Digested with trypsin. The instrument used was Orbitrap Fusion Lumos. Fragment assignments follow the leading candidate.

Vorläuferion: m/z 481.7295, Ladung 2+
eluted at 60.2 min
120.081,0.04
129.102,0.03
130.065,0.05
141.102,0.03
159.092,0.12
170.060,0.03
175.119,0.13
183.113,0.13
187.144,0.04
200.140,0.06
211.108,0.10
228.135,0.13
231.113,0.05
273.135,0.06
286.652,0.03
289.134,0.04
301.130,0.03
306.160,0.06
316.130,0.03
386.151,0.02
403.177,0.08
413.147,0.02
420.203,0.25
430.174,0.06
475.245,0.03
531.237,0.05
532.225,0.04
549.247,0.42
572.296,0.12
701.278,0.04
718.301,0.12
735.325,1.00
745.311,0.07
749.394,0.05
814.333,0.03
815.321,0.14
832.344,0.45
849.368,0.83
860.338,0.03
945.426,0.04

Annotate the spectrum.
735.33 y5, 849.37 y6, 832.34 y6-NH3, 549.25 y4, 420.20 y3, 175.12 y1, 228.14 b2, 159.09 immonium W, 718.30 y5-NH3, 211.11 b2-NH3, 403.18 y3-NH3, 430.17 internal-NWE, 200.14 a2, 273.14 internal-NW-CO, 306.16 y2, 531.24 y4-H2O, 289.13 y2-NH3, 301.13 internal-NW, 316.13 internal-WE

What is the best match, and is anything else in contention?
INWENMR
ID confidence: almost certain

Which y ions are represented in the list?
y1, y2, y3, y4, y5 and y6.